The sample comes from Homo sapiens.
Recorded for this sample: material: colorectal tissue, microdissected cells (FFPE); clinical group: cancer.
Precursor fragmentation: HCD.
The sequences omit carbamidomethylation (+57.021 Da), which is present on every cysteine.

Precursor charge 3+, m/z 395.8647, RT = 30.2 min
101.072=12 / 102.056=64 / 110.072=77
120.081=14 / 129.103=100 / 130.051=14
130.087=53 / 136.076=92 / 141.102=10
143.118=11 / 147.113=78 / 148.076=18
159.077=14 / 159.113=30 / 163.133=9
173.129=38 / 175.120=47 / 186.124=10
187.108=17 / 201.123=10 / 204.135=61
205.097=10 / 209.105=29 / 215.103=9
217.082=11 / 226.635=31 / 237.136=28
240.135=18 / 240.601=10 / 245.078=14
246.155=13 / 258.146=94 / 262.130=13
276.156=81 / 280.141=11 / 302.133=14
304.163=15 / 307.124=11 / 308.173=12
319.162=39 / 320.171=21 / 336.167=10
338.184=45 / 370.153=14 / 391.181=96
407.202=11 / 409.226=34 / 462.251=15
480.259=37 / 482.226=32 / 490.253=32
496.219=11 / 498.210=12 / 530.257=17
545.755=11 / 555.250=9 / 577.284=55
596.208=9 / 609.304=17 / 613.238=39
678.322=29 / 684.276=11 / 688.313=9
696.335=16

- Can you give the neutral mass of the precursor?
  1184.572 Da, calculated as (m/z − 1.00728) × 3.

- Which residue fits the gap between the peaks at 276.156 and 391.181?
  Observed difference: 115.025. Matching residue: aspartate (D). Residue mass: 115.027.

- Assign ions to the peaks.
  - 102.056: imm E
- 110.072: imm H
- 129.103: y1-H2O
- 130.087: y1-NH3
- 147.113: y1
- 159.113: SV-CO internal
- 173.129: a2
- 187.108: SV internal
- 201.123: b2
- 209.105: HA internal
- 215.103: VD internal
- 217.082: ES internal
- 237.136: VH internal
- 245.078: DE internal
- 258.146: y2-H2O
- 276.156: y2
- 280.141: y5-H2O++
- 302.133: SVD internal
- 308.173: VHA internal
- 320.171: b3-H2O
- 338.184: b3
- 391.181: y3
- 409.226: b4
- 462.251: b5-H2O
- 480.259: b5
- 490.253: y4
- 577.284: y5
- 609.304: b6
- 678.322: b7-H2O
- 688.313: y6-H2O
- 696.335: b7

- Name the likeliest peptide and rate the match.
  #1 TVHAAESVDEK: high

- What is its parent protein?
  Large ribosomal subunit protein mL65 (MRPS30, Q9NP92), residues 69 to 79.

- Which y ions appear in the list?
  y1, y2, y3, y4 and y5.

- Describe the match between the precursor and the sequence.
  With a calculated m/z of 395.8631, the error comes to +4.2 ppm.